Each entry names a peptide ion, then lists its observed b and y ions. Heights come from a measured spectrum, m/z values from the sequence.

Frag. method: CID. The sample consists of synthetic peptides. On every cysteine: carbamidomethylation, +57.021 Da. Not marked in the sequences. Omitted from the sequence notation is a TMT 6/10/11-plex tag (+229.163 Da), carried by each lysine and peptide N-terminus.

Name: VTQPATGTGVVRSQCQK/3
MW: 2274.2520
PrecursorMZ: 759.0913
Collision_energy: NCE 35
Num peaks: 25
329.239 12 b_1
376.276 4 y_1
430.286 8 b_2
504.334 6 y_2
558.345 23 b_3
567.816 2 y_7^2
645.861 2 y_9^2
664.365 6 y_3
696.385 4 y_10^2
698.909 8 b_12^2
724.896 10 y_11^2
726.435 8 b_5
742.425 2 b_13^2
775.420 6 y_12^2
792.424 2 y_4
810.938 4 y_13^2
827.482 4 b_6
859.464 100 y_14^2
879.456 12 y_5
923.494 13 y_15^2
950.499 6 b_16^2
974.018 77 y_16^2
1042.573 2 b_9
1141.641 2 b_10
1240.710 2 b_11

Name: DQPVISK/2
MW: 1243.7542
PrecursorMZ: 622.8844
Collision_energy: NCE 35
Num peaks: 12
345.197 82 b_1
376.276 13 y_1
463.308 40 y_2
473.256 65 b_2
570.308 7 b_3
576.392 27 y_3
669.377 21 b_4
675.460 9 y_4
772.513 100 y_5
782.461 20 b_5
869.493 7 b_6
900.572 31 y_6

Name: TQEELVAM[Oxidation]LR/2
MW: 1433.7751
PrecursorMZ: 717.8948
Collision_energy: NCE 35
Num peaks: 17
288.203 15 y_2
303.176 9 y_5^2
331.218 31 b_1
435.238 7 y_3
459.276 25 b_2
506.276 20 y_4
552.790 2 y_9^2
588.319 83 b_3
605.344 11 y_5
830.446 100 b_5
847.471 48 y_7
929.514 87 b_6
976.513 13 y_8
1000.551 63 b_7
1104.572 29 y_9
1147.587 32 b_8
1260.671 24 b_9

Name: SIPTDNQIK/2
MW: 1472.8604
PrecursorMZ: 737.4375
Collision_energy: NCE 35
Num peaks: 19
317.202 29 b_1
376.276 31 y_1
430.286 39 b_2
474.272 4 y_6^2
489.360 9 y_2
522.798 5 y_7^2
527.339 1 b_3
579.340 4 y_8^2
617.418 6 y_3
628.387 5 b_4
731.461 33 y_4
743.414 23 b_5
846.488 4 y_5
857.457 4 b_6
947.536 2 y_6
985.515 8 b_7
1044.589 100 y_7
1098.599 17 b_8
1157.673 7 y_8